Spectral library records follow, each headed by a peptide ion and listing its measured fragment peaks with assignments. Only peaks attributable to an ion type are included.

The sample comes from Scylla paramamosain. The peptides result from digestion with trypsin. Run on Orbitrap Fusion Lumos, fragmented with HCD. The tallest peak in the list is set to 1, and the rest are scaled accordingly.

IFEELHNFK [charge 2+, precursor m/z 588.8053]
102.055(0.05)(imm E)  110.071(0.46)(imm H)  120.081(1.00)(imm F)  129.102(0.21)(y1-H2O)  130.086(0.15)(y1-NH3)  147.113(0.14)(y1)  223.156(0.04)(LH-CO internal)  233.165(0.27)(a2)
249.123(0.11)(FE-CO internal)  251.150(0.10)(LH internal)  252.109(0.23)(HN internal)  259.093(0.06)(EE internal)  261.160(0.06)(b2)  277.119(0.13)(FE internal)  294.181(0.10)(y2)  362.182(0.05)(ELH-H2O internal)
365.193(0.06)(LHN internal)  380.193(0.06)(ELH internal)  391.198(0.07)(y3-NH3)  399.178(0.05)(HNF internal)  406.161(0.08)(FEE internal)  408.224(0.16)(y3)  509.235(0.06)(EELH internal)  528.256(0.05)(y4-NH3)
545.283(0.12)(y4)  658.367(0.04)(y5)
Confidence in the match: firm, 99%

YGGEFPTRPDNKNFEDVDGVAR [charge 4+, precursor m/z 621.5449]
102.055(0.08)(imm E)  112.087(0.03)(imm R-NH3)  115.050(0.08)(GG internal)  120.081(0.33)(imm F)  136.076(1.00)(imm Y)  158.093(0.04)(y1-NH3)  159.077(0.03)(GE-CO internal)  171.113(0.02)(VA internal)
175.119(0.14)(y1)  187.072(0.04)(GE internal)  193.097(0.06)(a2)  199.108(0.02)(PT internal)  221.092(0.08)(b2)  229.130(0.07)(y2-NH3)  244.093(0.10)(GGE internal)  246.156(0.03)(y2)
249.124(0.04)(EF-CO internal)  272.125(0.04)(VDG internal)  277.119(0.03)(EF internal)  278.114(0.03)(b3)  355.209(0.05)(PTR internal)  385.220(0.02)(y4-NH3)  387.152(0.02)(DVDG internal)  392.146(0.02)(FED internal)
402.246(0.41)(y4)  455.225(0.02)(y12+++)  517.273(0.09)(y5)  567.289(0.09)(PTRPD internal)  616.342(0.15)(y6)  681.332(0.04)(PTRPDN internal)  731.369(0.11)(y7)  842.400(0.02)(y8-H2O)
860.411(0.08)(y8)  965.472(0.03)(y17++)  1007.481(0.09)(y9)  1121.523(0.04)(y10)
Confidence in the match: firm, 99%

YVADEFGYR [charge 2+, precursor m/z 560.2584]
102.055(0.04)(imm E)  112.087(0.03)(imm R-NH3)  120.081(0.14)(imm F)  136.076(1.00)(imm Y)  143.118(0.03)(VA-CO internal)  158.092(0.08)(y1-NH3)  159.076(0.03)(AD-CO internal)  171.113(0.03)(VA internal)
175.119(0.20)(y1)  187.071(0.08)(AD internal)  193.097(0.04)(GY-CO internal)  217.082(0.23)(DE-CO internal)  221.092(0.04)(GY internal)  235.144(0.61)(a2)  245.076(0.04)(DE internal)  263.139(0.08)(b2)
316.114(0.07)(ADE internal)  321.155(0.05)(y2-NH3)  338.182(0.03)(y2)  378.177(0.07)(y3-NH3)  395.204(0.06)(y3)  525.244(0.06)(y4-NH3)  542.271(0.19)(y4)  653.303(0.05)(y5-H2O)
671.313(0.34)(y5)  769.312(0.02)(y6-NH3)  786.340(0.15)(y6)  840.350(0.02)(y7-NH3)  857.377(0.71)(y7)  956.446(0.13)(y8)
Confidence in the match: firm, 99%

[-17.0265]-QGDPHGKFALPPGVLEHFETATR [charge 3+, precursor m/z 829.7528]
110.071(1.00)(imm H)  112.087(0.07)(imm R-NH3)  120.081(0.41)(imm F)  158.093(0.14)(y1-NH3)  175.119(0.42)(y1)  252.134(0.13)(PPG internal)  254.150(0.34)(PGV internal)  259.139(0.10)(y2-NH3)
292.141(0.08)(PHG internal)  351.202(0.15)(PPGV internal)  380.193(0.10)(LEH internal)  396.166(0.12)(EHF-H2O internal)  414.178(0.12)(EHF internal)  420.235(0.09)(PHGK internal)  448.251(0.22)(y4)  490.204(0.45)(a5)
518.200(0.35)(b5)  575.221(0.16)(b6)  577.293(0.16)(y5)  633.336(0.09)(PGVLEH internal)  638.341(0.10)(PHGKFA internal)  703.316(0.11)(b7)  724.362(0.36)(y6)  832.374(0.13)(b8-H2O)
850.383(0.07)(b8)  861.421(0.34)(y7)  990.463(0.17)(y8)  1103.547(0.16)(y9)  1259.639(0.10)(y11)  1356.695(0.18)(y12)
Confidence in the match: firm, 99%